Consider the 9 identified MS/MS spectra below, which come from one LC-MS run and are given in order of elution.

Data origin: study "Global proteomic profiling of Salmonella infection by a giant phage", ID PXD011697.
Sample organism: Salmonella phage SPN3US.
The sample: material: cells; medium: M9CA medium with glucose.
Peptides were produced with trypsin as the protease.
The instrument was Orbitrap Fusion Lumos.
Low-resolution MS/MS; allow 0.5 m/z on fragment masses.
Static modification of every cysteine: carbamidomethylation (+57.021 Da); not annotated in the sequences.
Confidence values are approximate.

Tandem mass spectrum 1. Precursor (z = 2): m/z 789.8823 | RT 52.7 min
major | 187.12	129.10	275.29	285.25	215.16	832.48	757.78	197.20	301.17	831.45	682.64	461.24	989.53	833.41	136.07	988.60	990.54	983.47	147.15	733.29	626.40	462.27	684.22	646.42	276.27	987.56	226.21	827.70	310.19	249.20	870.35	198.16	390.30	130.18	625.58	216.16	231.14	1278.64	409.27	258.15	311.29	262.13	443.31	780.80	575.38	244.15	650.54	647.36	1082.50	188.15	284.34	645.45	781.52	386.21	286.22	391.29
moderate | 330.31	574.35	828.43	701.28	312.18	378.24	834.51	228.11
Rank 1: KGDPVVLADCDFSR
Match confidence: 90%
Error: -0.5 ppm; Observed mass: 1577.750 Da
Matched peaks: b3 = 301.17, y8 = 983.47, y5 = 684.22, y7 = 870.35, y11 = 1278.64, y3 = 409.27, y2 = 262.13, parent-H2O 2+ = 780.80, y2-H2O = 244.15, y9 = 1082.50

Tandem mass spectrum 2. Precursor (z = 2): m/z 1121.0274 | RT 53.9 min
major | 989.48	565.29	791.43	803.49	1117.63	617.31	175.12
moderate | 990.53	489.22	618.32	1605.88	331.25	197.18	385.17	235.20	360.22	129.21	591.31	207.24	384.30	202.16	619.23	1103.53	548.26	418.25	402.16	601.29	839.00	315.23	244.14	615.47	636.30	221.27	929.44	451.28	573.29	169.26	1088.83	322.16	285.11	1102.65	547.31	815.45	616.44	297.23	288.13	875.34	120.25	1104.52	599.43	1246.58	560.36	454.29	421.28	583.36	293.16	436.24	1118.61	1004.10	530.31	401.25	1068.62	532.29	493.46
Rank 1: SFSNEAPVYEKPTPENFER
Match confidence: 99%
Error: +0.7 ppm; Protein match: Putative nuclease SbcCD D subunit (SPN3US_0027, G5DEC0); Observed mass: 2240.040 Da
Matched peaks: y8 = 989.48, y4 or b5 = 565.29, y6 = 791.43, y13 2+ = 803.49, y9 = 1117.63, y1 = 175.12, y8 M+1 = 990.53, y13 = 1605.88, b2 = 235.20, a2 = 207.24, b5-NH3 or y4-NH3 = 548.26, b4-H2O = 418.25, y14 2+ or b15 2+ = 839.00, b6 = 636.30, y3 = 451.28, b3 = 322.16, b8-NH3 = 815.45, y7-NH3 = 875.34, immonium F = 120.25, y10 = 1246.58, b4 = 436.24, y9 M+1 = 1118.61, y17 2+ = 1004.10, y18-H2O 2+ = 1068.62

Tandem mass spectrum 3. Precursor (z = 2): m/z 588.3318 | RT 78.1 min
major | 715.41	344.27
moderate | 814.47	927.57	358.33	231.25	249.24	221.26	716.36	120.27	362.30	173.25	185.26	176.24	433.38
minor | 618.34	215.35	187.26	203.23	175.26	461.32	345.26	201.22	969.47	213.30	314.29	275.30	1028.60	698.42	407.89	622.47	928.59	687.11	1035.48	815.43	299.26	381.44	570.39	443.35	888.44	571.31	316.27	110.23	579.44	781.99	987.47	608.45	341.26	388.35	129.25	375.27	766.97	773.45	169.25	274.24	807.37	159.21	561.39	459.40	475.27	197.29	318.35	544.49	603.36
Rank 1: FTIVPGWSIR
Match confidence: 99%
Error: -0.7 ppm; Protein match: Putative virion structural protein 21 (SPN3US_0203, G5DEU6); Observed mass: 1174.649 Da
Matched peaks: y6 = 715.41, b3-H2O = 344.27, y7 = 814.47, y8 = 927.57, y6 2+ or y3-NH3 = 358.33, b2-H2O = 231.25, b2 = 249.24, a2 = 221.26, y6 M+1 = 716.36, b3 = 362.30, a4 = 433.38, y5 = 618.34, y1 = 175.26, b4 = 461.32, y9 = 1028.60, y6-NH3 = 698.42, y7 2+ = 407.89, y8 M+1 = 928.59, y7 M+1 = 815.43, y3 = 375.27, y4 = 561.39

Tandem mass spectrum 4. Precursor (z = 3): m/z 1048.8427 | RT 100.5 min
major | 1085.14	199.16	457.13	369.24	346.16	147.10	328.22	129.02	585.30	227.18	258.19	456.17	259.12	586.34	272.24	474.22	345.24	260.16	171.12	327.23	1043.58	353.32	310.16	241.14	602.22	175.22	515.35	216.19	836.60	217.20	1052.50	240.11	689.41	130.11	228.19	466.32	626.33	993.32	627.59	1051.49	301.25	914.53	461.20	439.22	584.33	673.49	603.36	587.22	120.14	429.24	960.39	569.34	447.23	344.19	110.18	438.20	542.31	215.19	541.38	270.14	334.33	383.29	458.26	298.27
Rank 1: QSEEQISM[Oxidation]VILEAGAHQLLFNAEEDAQK
Match confidence: 90%
Error: -0.6 ppm; Observed mass: 3143.506 Da
Matched peaks: b4-NH3 = 457.13, y3 = 346.16, y1 = 147.10, y3-H2O = 328.22, b4-H2O = 456.17, b4 = 474.22, b3 = 345.24, b5 = 602.22, b2 = 216.19, y9 = 1051.49, y4 = 461.20, immonium F = 120.14, immonium H = 110.18, b4-NH3 M+1 = 458.26

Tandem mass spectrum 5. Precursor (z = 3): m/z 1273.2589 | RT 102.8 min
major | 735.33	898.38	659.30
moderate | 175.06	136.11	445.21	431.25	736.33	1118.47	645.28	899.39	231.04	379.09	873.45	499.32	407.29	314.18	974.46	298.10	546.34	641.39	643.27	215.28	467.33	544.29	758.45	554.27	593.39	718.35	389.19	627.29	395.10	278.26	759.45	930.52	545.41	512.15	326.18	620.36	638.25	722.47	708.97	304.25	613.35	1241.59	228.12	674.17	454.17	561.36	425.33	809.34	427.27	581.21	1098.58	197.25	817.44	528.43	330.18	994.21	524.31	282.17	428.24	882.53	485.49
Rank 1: ITTEVDVDTPAPLLTEYNVFYGCTGYYPGNYER
Match confidence: 99%
Error: +1.1 ppm; Protein match: Putative virion structural protein 2 (SPN3US_0048, G5DEE1); Observed mass: 3816.755 Da
Matched peaks: y6 = 735.33, y7 = 898.38, b6 = 659.30, y1 = 175.06, immonium Y = 136.11, b4 = 445.21, y6 M+1 = 736.33, y9 = 1118.47, y7 M+1 = 899.39, b8 = 873.45, b9 = 974.46, b3-H2O = 298.10, b6-H2O = 641.39, y3 = 467.33, b5 = 544.29, b7 = 758.45, y6-NH3 = 718.35, y5 = 638.25, y2 = 304.25, b4-H2O = 427.27, y4 = 581.21

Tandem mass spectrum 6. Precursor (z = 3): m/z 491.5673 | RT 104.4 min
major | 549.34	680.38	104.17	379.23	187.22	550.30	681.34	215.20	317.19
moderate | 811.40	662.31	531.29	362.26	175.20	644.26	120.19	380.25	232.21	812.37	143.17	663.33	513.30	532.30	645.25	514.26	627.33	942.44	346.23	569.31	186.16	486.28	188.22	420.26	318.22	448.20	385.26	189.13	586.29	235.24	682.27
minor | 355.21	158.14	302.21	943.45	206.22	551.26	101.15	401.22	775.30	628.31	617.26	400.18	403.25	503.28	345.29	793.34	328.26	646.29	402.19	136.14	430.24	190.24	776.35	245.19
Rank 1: TLMGQMMMGIFGR
Match confidence: 99%
Error: -0.5 ppm; Protein match: Uncharacterized protein (SPN3US_0022, G5DEB5); Observed mass: 1471.680 Da
Matched peaks: y5 = 549.34, y6 = 680.38, immonium M = 104.17, y3 = 379.23, a2 = 187.22, y5 M+1 = 550.30, y6 M+1 = 681.34, b2 = 215.20, y7 = 811.40, b6 = 662.31, b5 = 531.29, y3-NH3 = 362.26, y1 = 175.20, b6-H2O = 644.26, immonium F = 120.19, y3 M+1 = 380.25, y2 = 232.21, y7 M+1 = 812.37, b5-H2O = 513.30, y8 = 942.44, b3 = 346.23, b4-H2O = 385.26, y1-NH3 = 158.14, y8 M+1 = 943.45, b7-H2O = 775.30, b4 = 403.25, a5 = 503.28, b7 = 793.34, b3-H2O = 328.26

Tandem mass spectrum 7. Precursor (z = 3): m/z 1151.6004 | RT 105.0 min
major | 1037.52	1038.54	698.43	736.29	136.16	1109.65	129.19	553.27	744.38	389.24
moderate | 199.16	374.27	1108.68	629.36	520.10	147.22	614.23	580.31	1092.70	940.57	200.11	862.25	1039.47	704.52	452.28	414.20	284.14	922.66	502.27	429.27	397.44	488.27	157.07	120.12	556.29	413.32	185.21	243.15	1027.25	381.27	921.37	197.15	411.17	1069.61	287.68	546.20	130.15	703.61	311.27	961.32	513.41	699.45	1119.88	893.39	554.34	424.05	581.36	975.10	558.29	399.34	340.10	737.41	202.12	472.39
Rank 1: KFELTQDMVWGAINSDPSVLLAPGANPVQNIK
Match confidence: 90%
Error: -0.5 ppm; Protein match: Putative DNA-directed RNA polymerase beta subunit 5 (SPN3US_0241, G5DEY4); Observed mass: 3451.779 Da
Matched peaks: y10 = 1037.52, y10 M+1 = 1038.54, y6 = 698.43, y1-H2O = 129.19, y3 = 374.27, y11 = 1108.68, y1 = 147.22, b9 = 1092.70, y9 = 940.57, y4 = 502.27, immonium F = 120.12, y6 M+1 = 699.45

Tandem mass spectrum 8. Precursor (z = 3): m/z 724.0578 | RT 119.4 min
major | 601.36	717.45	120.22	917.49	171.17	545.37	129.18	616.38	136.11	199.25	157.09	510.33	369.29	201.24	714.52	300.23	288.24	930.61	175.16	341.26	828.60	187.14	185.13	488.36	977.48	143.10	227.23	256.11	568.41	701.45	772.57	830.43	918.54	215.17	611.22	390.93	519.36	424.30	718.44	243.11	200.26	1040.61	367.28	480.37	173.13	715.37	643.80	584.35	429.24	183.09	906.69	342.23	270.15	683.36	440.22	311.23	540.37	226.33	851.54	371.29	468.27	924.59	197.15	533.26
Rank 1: LGEELDAAKAELDTLLAEIR
Match confidence: 90%
Error: -0.6 ppm; Observed mass: 2169.152 Da
Matched peaks: y5 = 601.36, b2 = 171.17, y6 = 714.52, b3 = 300.23, y2 = 288.24, y8 = 930.61, y1 = 175.16, y4 = 488.36, a2 = 143.10, b4 = 429.24

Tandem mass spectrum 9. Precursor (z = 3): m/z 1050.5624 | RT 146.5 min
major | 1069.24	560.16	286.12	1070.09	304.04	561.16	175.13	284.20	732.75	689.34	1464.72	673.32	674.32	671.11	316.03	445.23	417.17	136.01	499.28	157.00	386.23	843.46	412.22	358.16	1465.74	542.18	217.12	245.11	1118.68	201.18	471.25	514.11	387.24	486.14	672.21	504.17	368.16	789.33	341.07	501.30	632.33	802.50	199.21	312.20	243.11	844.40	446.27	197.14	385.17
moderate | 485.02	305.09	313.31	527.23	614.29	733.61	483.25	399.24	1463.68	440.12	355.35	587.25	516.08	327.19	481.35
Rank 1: SSEISGAGIIVPFAEDIPTVAHDILTLIDR
Match confidence: 90%
Error: -0.1 ppm; Observed mass: 3148.665 Da
Matched peaks: b3-H2O = 286.12, b3 = 304.04, y1 = 175.13, b8 = 689.34, b4 = 417.17, y4-NH3 = 499.28, b2-H2O or y1-H2O = 157.00, y3-NH3 = 386.23, y7 = 843.46, b5-H2O = 486.14, b5 = 504.17, b7 = 632.33, b9 = 802.50, y3-H2O = 385.17, b7-H2O = 614.29, b4-H2O = 399.24, y13 = 1463.68